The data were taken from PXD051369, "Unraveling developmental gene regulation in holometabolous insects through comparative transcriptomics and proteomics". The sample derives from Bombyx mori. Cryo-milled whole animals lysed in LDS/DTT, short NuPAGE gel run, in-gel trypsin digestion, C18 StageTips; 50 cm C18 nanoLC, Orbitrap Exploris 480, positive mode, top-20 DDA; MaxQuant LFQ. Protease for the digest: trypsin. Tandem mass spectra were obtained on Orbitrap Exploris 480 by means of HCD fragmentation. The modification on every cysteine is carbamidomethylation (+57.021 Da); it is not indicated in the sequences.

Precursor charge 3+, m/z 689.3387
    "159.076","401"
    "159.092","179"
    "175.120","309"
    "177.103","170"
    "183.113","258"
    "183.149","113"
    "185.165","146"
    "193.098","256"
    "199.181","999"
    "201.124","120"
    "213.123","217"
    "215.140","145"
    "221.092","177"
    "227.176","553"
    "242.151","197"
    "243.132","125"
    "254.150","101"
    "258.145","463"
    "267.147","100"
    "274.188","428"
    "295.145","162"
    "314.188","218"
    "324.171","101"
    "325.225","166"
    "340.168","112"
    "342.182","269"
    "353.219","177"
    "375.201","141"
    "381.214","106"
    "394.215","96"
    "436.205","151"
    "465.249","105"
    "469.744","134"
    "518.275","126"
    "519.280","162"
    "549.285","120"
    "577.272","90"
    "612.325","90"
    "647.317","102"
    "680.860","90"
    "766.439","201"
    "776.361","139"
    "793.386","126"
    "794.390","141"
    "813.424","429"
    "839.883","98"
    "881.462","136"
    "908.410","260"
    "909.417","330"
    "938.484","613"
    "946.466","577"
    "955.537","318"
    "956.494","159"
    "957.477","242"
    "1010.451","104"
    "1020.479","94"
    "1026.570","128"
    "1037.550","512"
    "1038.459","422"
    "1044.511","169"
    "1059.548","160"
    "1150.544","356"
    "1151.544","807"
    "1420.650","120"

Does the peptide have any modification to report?
No modifications to list.

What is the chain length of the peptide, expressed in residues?
Number of residues: 18.

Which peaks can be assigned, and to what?
y3 +YAK 381.21, y4 +H 518.28, y5 +E 647.32, y6 +E 776.36, y8 +GL 946.47, y9 +I 1059.55, y12 +SNC 1420.65, b2 +SA 159.08, b3 +V 258.15, y2-NH3 201.12, y14-NH3++ 839.88, b4-H2O 353.22

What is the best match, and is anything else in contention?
{"SAVLQFSNCIGLEEHYAK": "99%"}

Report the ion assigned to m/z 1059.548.
The ion at m/z 1059.548 is y9, corresponding to the last 9 residues (IGLEEHYAK), charge 1+.

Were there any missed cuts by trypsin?
None present.